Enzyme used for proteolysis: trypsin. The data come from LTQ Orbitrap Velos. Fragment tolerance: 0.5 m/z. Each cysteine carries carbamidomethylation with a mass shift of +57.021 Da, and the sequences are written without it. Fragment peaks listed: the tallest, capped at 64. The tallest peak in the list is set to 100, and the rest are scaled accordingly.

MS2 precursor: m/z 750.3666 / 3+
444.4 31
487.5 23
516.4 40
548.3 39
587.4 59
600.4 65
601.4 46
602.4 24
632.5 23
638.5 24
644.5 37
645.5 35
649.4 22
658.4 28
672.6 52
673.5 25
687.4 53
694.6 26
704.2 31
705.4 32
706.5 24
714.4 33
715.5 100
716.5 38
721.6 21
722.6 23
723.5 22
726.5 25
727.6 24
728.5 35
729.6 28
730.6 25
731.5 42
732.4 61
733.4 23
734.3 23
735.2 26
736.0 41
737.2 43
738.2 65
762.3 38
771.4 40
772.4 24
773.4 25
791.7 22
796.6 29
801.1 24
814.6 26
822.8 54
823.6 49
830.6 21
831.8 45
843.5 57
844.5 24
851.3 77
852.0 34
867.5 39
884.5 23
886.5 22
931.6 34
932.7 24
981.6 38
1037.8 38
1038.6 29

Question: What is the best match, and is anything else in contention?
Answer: GDDFITLNAEQAMQGAADILR
Assignment confidence: 0.99
Alternatives: none

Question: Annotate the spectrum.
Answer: 516.4 y4 | 548.3 b5 | 587.4 y5 | 638.5 b12(2+) | 649.4 b6 | 658.4 y6 | 687.4 y13(2+) | 704.2 b13(2+) | 715.5 y7 | 716.5 y7 M+1 | 796.6 b15(2+) | 801.1 y15(2+) | 843.5 y8 | 844.5 y8 M+1 | 851.3 y16(2+) | 867.5 b17(2+) | 981.6 b19(2+) or y18(2+)

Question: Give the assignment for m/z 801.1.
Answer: The identity of the m/z 801.1 peak is y15(2+): the last 15 residues (LNAEQAMQGAADILR), charge 2+.

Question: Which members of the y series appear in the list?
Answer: y4, y5, y6, y7, y8, y13, y15 and y16.

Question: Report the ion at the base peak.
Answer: m/z 715.5 = y7; the last 7 residues (GAADILR), charge 1+.